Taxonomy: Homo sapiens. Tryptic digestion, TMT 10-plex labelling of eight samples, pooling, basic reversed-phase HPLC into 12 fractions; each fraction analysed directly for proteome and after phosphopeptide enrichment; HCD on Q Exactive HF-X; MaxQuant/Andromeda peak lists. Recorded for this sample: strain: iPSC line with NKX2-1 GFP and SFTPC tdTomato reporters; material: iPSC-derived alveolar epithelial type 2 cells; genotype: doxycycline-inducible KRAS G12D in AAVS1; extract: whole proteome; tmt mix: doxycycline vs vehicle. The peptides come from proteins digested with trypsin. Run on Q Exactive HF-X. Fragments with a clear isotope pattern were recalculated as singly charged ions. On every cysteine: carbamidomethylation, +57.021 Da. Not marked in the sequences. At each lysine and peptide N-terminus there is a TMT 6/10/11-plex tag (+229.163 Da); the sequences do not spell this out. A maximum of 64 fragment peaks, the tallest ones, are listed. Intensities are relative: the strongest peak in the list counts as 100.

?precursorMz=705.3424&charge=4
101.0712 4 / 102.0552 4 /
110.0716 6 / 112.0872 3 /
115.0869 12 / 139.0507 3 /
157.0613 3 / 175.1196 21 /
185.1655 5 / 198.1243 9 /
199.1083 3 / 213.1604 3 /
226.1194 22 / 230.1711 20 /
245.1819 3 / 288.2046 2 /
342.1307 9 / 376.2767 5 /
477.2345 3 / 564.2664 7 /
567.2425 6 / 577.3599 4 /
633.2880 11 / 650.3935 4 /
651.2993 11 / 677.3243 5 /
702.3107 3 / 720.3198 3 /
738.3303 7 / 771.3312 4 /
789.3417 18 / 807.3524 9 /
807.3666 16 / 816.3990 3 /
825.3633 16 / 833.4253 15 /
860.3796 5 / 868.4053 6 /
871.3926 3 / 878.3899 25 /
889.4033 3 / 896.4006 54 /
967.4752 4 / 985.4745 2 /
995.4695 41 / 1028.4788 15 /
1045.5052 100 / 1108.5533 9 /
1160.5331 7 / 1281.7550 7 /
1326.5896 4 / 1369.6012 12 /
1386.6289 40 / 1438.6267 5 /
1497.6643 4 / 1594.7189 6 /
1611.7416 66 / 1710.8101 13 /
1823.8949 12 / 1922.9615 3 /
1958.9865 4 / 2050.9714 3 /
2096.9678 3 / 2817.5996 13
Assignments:
y1: 175.1196
y6: 677.3243
y7: 833.4253
y9: 1045.5052
y10: 1160.5331
y12: 1386.6289
y14: 1611.7416
y15: 1710.8101
y16: 1823.8949
y17: 1922.9615
b2: 477.2345
b3: 564.2664
b4: 651.2993
b5: 738.3303
b6: 825.3633
b7: 896.4006
b8: 995.4695
b9: 1108.5533
y7-NH3: 816.3990
y9-NH3: 1028.4788
y12-NH3: 1369.6012
y13-NH3: 1497.6643
y14-NH3: 1594.7189
b4-H2O: 633.2880
b5-H2O: 720.3198
b6-H2O: 807.3524
b7-H2O: 878.3899
a7: 868.4053
a8: 967.4752
int. VI-CO: 185.1655
int. PQ-CO: 198.1243
int. VI: 213.1604
int. PQ: 226.1194
int. PED: 342.1307
int. PQPED: 567.2425
imm(Q): 101.0712
imm(E): 102.0552
imm(R-NH3): 112.0872
whole tag: 230.1711
Sequence: SCSSSSAVIVPQPEDPDRANTSER [secure, 99%]
Formula: C111[13C]4H189N34[15N]O45S | Calculated mass: 2817.3402 Da | Precursor error: +0.1 ppm | Intensity explained: 82% | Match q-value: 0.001 | Order not fixed by the main ion series: S1-C2, P11-Q12, P13-E14, P16-D17, A19-E23